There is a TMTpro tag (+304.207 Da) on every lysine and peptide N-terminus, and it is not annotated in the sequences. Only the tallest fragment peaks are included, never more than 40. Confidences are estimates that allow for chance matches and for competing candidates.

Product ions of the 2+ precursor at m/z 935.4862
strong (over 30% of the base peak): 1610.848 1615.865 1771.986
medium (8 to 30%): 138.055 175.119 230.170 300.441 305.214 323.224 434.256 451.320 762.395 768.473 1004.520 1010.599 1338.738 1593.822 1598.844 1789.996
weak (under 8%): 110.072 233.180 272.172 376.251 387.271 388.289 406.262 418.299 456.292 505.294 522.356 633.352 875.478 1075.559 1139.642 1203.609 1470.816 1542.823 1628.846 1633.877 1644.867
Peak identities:
- 175.119: y1 +R
- 387.271: y3 +LV
- 434.256: b1 +E
- 505.294: b2 +A
- 633.352: b3 +Q
- 762.395: b4 +E
- 875.478: b5 +L
- 1004.520: b6 +E
- 1075.559: b7 +A
- 1203.609: b8 +Q
- 456.292: y4-H3PO4
- 768.473: y7-H3PO4
- 1010.599: y9-H3PO4
- 1139.642: y10-H3PO4
- 1338.738: y12-H3PO4
- 406.262: a1
- 305.214: whole tag
Candidates:
1. EAQELEAQLS[+79.9663]LVR [99%]
Mods: phosphorylation on S10
Monoisotopic mass: 1868.9569 Da
Error: +0.5 ppm
Bond coverage: 10 of 12
Taxon: Homo sapiens
Precursor neutral mass: 1868.958 Da
Order not fixed by the main ion series: L9-S10, L11-V12

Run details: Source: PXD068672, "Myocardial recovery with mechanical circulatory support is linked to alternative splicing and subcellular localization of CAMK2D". The sample under study is from Homo sapiens. The study looks for molecular signatures of myocardial recovery after left ventricular assist device (LVAD) support in heart failure. Paired pre- and post-LVAD left ventricular samples from responders and non-responders, plus non-failing control hearts, were profiled by TMTpro quantitative proteomics and phosphoproteomics. Sample details: material: left ventricular myocardium. Proteins were cut into peptides with trypsin. Instrument of acquisition: Q Exactive HF-X. The peak lists were processed by MaxQuant, which moves fragments of known charge to their 1+ m/z.